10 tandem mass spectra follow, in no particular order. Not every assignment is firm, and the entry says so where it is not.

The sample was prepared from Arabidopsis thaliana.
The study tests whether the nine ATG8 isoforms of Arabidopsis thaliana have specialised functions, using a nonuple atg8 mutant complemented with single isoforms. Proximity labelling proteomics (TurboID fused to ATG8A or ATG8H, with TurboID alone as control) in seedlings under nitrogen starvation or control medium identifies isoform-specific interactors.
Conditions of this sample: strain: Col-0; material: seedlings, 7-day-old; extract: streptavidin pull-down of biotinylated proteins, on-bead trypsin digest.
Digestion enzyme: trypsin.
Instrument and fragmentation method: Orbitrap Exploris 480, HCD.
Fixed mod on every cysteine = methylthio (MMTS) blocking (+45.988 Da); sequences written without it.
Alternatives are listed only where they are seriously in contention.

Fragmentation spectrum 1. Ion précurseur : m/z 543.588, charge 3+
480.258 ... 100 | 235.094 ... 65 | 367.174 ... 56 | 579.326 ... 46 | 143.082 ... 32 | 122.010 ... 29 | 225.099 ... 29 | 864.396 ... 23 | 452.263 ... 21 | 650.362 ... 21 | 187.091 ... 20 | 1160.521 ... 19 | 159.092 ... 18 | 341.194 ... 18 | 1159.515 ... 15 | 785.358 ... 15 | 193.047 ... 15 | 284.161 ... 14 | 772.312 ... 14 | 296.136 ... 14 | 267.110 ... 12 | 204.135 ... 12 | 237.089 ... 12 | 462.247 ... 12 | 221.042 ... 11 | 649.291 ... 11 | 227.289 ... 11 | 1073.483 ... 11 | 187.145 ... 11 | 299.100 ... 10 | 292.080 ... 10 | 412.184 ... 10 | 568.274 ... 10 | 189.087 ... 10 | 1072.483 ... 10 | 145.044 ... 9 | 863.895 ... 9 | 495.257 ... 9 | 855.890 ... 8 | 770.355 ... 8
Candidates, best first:
  NDSIIVDVCQGQYK via the M+1 peak (low, 60%)
Peak identities: 299.100: b3-H2O; 412.184: b4-H2O; 495.257: y4; 772.312: y6

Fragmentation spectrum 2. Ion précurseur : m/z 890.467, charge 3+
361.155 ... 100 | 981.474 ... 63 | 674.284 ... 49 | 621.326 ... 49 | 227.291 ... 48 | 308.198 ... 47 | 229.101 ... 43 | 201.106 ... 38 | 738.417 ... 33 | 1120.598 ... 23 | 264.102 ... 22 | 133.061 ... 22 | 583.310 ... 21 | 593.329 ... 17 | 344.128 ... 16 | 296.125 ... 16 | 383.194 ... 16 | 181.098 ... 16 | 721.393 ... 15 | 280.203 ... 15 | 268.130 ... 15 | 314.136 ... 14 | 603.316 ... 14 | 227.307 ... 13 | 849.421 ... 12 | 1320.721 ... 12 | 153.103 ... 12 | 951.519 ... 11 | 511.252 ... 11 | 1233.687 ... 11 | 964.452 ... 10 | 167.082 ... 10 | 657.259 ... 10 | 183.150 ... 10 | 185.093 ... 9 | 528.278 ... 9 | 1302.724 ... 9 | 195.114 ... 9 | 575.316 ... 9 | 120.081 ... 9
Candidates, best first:
  IGAATNPIPVADISPTVAPPIPSEPMN (fairly high, 90%)
Peak identities: 133.061: y1; 153.103: b2-H2O; 167.082: int(SP-H2O); 185.093: int(SP); 195.114: int(PP); 201.106: int(PM-CO); 229.101: int(PM); 264.102: y2; 296.125: int(PSE-H2O); 308.198: int(PIP); 314.136: int(PSE); 344.128: y3-NH3; 361.155: y3; 383.194: int(PVAD); 511.252: b6-NH3; 528.278: b6; 583.310: int(PVADIS); 593.329: int(PIPVAD); 621.326: int(PPIPSE); 657.259: y6-NH3; 674.284: y6; 721.393: b8-NH3; 738.417: b8; 964.452: y9-NH3; 981.474: y9; 1120.598: b12; 1233.687: b13; 1320.721: b14

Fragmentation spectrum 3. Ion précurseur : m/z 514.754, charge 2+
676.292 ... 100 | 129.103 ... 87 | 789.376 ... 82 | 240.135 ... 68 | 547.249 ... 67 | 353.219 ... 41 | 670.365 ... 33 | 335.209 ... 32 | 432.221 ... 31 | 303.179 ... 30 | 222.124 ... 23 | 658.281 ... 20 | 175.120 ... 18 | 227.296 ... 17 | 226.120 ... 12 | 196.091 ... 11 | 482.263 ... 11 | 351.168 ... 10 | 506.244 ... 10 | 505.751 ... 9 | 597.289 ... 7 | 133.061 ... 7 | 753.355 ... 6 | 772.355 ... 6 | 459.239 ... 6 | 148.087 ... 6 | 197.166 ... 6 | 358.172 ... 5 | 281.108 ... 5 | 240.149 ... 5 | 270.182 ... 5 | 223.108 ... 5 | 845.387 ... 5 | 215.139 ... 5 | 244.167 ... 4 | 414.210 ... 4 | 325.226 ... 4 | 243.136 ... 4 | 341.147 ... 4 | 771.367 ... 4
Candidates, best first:
  [Glu->pyro-Glu]-EKLEDEQR (fairly high, 90%)
Peak identities: 175.120: y1; 215.139: int(LE-CO); 222.124: b2-H2O; 223.108: b2-NH3; 240.135: b2; 243.136: int(LE); 303.179: y2; 325.226: a3; 335.209: b3-H2O; 353.219: b3; 414.210: y3-H2O; 432.221: y3; 459.239: y7 2+; 482.263: b4; 505.751: prec-H2O 2+; 506.244: prec-NH3 2+; 547.249: y4; 597.289: b5; 658.281: y5-H2O; 676.292: y5; 771.367: y6-H2O; 772.355: y6-NH3; 789.376: y6

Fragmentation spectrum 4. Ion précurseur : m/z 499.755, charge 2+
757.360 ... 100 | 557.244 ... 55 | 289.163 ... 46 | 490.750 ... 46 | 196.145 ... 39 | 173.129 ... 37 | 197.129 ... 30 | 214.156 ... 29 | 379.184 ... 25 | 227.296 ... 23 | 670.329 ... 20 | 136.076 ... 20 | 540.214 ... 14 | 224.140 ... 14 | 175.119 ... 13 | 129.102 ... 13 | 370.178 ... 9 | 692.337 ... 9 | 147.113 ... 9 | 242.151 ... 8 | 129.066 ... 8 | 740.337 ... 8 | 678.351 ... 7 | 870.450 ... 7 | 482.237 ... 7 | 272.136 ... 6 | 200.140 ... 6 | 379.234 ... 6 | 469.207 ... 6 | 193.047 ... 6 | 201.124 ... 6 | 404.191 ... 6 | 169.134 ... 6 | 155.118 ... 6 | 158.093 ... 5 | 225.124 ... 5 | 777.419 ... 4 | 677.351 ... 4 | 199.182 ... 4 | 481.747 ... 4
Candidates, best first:
  QLSIH[Oxidation]DNR (medium, 75%)
Peak identities: 158.093: y1-NH3; 173.129: int(LS-CO); 175.119: y1; 201.124: int(LS); 214.156: a2; 224.140: b2-H2O; 225.124: b2-NH3; 242.151: b2; 272.136: y2-NH3; 289.163: y2; 370.178: y6-H2O 2+; 379.184: y6 2+; 404.191: y3; 469.207: int(SIH[Oxidation]D); 490.750: prec-H2O 2+; 540.214: y4-NH3; 557.244: y4; 670.329: y5; 692.337: b6-H2O; 740.337: y6-NH3; 757.360: y6; 870.450: y7

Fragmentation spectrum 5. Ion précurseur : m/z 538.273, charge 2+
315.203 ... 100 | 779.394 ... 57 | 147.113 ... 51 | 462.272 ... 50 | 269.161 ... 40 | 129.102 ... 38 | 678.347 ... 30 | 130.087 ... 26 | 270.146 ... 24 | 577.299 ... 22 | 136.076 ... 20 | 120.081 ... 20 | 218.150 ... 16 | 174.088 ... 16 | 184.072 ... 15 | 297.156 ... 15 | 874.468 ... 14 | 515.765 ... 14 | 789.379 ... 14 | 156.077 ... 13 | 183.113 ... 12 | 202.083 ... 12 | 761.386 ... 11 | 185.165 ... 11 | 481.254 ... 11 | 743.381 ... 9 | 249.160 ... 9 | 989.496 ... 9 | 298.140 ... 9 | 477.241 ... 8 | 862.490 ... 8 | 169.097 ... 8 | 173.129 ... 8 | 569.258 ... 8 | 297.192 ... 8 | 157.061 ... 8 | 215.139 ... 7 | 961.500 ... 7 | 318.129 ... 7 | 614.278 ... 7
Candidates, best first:
  NSLT[Dehydrated]TDFPAK (medium, 75%)
Peak identities: 120.081: imm. F; 129.102: y1-H2O; 130.087: y1-NH3; 147.113: y1; 169.097: int(PA); 174.088: a2; 184.072: b2-H2O; 202.083: b2; 218.150: y2; 297.156: b3-H2O; 297.192: y3-H2O; 298.140: b3-NH3; 315.203: y3; 462.272: y4; 481.254: y9 2+; 577.299: y5; 614.278: b6; 678.347: y6; 743.381: y7-H2O; 761.386: y7; 874.468: y8; 961.500: y9

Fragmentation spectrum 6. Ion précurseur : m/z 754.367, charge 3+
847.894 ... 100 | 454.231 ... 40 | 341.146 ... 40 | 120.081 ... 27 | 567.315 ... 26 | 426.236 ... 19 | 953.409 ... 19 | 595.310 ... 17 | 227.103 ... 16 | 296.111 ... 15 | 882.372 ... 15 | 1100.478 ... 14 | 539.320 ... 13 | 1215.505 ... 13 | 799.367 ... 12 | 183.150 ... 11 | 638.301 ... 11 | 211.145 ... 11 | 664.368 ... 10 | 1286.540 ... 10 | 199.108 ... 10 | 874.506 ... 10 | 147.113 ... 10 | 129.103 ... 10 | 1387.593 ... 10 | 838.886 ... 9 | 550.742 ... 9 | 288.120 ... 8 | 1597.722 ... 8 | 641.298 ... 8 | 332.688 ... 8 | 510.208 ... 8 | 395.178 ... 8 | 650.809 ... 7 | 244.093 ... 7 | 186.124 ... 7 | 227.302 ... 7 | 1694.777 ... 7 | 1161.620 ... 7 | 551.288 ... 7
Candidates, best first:
  IPENLPPLTADFAEDKDVCK (high, 99%)
Peak identities: 120.081: imm. F; 129.103: y1-H2O; 147.113: y1; 183.150: a2; 199.108: int(PE-CO); 211.145: b2; 227.103: int(PE); 244.093: int(EN); 288.120: int(TAD); 296.111: y2; 341.146: int(PEN); 395.178: y3; 426.236: a4; 454.231: b4; 510.208: y4; 539.320: a5; 550.742: y9 2+; 567.315: b5; 595.310: int(PPLTAD); 638.301: y5; 664.368: b6; 799.367: y14 2+; 838.886: y15-H2O 2+; 847.894: y15 2+; 874.506: b8; 882.372: y7; 953.409: y8; 1100.478: y9; 1161.620: b11; 1215.505: y10; 1286.540: y11; 1387.593: y12; 1597.722: y14; 1694.777: y15

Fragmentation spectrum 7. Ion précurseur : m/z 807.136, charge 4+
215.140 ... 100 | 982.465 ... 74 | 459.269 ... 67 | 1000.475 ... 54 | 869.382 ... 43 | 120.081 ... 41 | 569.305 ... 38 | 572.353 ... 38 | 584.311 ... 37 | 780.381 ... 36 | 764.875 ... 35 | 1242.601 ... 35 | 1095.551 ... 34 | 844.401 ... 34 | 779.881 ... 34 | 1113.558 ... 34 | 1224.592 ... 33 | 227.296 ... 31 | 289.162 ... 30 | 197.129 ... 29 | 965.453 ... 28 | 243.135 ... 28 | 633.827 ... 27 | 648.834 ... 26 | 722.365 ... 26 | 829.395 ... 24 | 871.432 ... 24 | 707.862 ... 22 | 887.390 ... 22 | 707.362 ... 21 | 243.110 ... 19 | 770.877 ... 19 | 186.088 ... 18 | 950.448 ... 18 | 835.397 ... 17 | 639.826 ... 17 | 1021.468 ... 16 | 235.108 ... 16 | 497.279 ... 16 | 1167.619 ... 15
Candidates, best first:
  EIETYHNLLEGGQEDFESSGAGK[Hex]IGLGGR (very low, 35%)
Peak identities: 120.081: imm. F; 186.088: int(GQ); 215.140: a2; 243.110: int(GGQ); 243.135: b2; 289.162: y3; 459.269: y5; 572.353: y6; 780.381: y22 3+; 869.382: b7-H2O; 887.390: b7; 982.465: b8-H2O; 1000.475: b8; 1095.551: b9-H2O; 1113.558: b9; 1224.592: b10-H2O; 1242.601: b10

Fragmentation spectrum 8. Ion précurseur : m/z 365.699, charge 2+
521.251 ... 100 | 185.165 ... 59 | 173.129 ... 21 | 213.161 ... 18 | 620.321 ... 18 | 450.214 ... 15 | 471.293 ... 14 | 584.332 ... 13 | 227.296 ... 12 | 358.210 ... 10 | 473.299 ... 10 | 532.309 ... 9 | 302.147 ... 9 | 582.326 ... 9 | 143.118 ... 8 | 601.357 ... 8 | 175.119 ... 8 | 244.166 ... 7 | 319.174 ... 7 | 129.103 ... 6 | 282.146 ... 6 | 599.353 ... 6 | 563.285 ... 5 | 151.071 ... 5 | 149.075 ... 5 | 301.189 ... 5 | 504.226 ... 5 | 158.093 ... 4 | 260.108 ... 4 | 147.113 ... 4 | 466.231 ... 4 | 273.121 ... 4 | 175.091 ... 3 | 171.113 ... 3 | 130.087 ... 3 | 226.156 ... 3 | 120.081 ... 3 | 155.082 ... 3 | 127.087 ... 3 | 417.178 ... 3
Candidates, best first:
  MQLGGPK (fairly high, 90%)
Peak identities: 129.103: y1-H2O; 130.087: y1-NH3; 147.113: y1; 226.156: y2-H2O; 244.166: y2; 260.108: b2; 301.189: y3; 358.210: y4; 471.293: y5; 582.326: y6-NH3; 599.353: y6

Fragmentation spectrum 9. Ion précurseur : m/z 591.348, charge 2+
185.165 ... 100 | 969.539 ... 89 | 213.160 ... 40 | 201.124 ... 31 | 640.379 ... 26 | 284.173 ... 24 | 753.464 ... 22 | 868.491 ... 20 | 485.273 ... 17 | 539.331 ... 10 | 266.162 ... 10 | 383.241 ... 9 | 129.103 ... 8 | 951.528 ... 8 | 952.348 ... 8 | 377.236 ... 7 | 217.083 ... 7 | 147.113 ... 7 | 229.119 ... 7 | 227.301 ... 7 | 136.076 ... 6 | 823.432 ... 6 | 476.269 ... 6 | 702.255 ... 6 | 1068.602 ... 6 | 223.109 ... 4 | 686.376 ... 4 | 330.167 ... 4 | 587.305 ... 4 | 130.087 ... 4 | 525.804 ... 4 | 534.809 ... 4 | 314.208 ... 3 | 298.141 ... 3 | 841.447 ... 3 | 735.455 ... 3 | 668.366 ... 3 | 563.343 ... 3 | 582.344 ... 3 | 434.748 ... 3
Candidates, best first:
  LVTDLTK[Formyl]VHK (fairly high, 90%)
Peak identities: 129.103: y1-H2O; 130.087: y1-NH3; 147.113: y1; 185.165: a2; 201.124: int(VT); 213.160: b2; 217.083: int(TD); 229.119: int(DL); 266.162: y2-H2O; 284.173: y2; 314.208: b3; 330.167: int(TDL); 377.236: y6 2+; 383.241: y3; 434.748: y7 2+; 476.269: y8-H2O 2+; 485.273: y8 2+; 525.804: y9-H2O 2+; 534.809: y9 2+; 539.331: y4; 582.344: prec-H2O 2+; 640.379: y5; 735.455: y6-H2O; 753.464: y6; 868.491: y7; 951.528: y8-H2O; 969.539: y8; 1068.602: y9

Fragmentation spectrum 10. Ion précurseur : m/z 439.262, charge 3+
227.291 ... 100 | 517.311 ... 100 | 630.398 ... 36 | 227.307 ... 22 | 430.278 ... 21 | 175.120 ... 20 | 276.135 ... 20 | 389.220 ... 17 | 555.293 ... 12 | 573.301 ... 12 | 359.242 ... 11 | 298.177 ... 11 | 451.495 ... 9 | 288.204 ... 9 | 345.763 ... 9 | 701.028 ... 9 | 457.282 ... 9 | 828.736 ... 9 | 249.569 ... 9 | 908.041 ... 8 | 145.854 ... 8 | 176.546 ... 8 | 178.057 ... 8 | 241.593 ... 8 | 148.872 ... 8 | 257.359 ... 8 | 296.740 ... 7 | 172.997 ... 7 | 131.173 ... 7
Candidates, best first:
  QFLPSIISAALR (high, 99%)
Peak identities: 175.120: y1; 276.135: b2; 288.204: y2; 298.177: int(LPS); 359.242: y3; 389.220: b3; 430.278: y4; 517.311: y5; 555.293: b5-H2O; 573.301: b5; 630.398: y6